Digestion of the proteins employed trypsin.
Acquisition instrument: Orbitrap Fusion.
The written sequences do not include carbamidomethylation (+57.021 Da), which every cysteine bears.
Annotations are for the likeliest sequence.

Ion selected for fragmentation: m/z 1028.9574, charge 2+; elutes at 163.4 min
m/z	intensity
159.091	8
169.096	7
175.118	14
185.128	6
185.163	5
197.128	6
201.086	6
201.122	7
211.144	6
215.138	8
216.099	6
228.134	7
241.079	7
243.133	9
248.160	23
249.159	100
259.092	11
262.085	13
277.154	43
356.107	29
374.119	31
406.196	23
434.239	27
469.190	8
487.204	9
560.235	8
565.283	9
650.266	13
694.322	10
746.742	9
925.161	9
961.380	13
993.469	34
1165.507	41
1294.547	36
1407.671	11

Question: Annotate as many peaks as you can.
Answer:
y2 +TK 248.160
y3 +W 434.239
y4 +M 565.283
y5 +E 694.322
y8 +GLE 993.469
y10 +GD 1165.507
y11 +E 1294.547
b2 +YI 277.154
b3 +E 406.196
b5 +ED 650.266
a2 249.159
internal IE-CO 215.138
internal EE-H2O 241.079
internal IE 243.133
internal EE 259.092
internal EED-H2O 356.107
internal EED 374.119
internal IEED 487.204
immonium W 159.091

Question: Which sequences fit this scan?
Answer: YIEEDIEGDGLEEMWTK (prob. 0.99)

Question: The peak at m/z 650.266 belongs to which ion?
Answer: m/z 650.266 = b5; the first 5 residues (YIEED), charge 1+.

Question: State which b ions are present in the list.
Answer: b2, b3 and b5.